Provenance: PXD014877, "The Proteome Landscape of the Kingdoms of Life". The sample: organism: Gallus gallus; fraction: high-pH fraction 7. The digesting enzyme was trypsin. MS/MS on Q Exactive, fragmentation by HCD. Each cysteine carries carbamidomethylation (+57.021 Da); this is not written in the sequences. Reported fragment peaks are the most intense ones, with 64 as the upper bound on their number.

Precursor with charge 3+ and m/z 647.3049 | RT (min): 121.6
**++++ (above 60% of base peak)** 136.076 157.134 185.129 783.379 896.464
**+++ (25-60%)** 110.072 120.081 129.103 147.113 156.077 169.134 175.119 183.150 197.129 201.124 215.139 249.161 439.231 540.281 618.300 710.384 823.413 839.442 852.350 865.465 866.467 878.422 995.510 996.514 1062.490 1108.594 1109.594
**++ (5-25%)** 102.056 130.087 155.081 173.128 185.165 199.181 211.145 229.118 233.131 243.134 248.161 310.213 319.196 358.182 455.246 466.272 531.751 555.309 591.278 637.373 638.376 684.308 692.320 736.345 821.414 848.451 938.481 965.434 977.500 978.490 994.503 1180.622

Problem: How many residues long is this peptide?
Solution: It contains 16 residues.

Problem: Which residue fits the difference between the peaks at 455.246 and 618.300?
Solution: The observed gap, 163.054, agrees with the residue mass of tyrosine (Y), 163.063.

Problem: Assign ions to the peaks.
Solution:
y1 +R	175.119
y5	591.278
y6 +T	692.320
y7 +C	852.350
y8 +I	965.434
y9 +P	1062.490
y9++	531.751
b4	455.246
b5 +Y	618.300
b6++ +P	358.182
b7 +Y	878.422
immonium E	102.056
immonium H	110.072
immonium F	120.081
immonium Y	136.076

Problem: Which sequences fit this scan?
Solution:
#1 GHLFYPYPICTETADR [0.99]

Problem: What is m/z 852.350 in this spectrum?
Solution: The peak at m/z 852.350 comes from y7, that is, the last 7 residues (CTETADR), charge 1+.

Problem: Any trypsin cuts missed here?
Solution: Zero.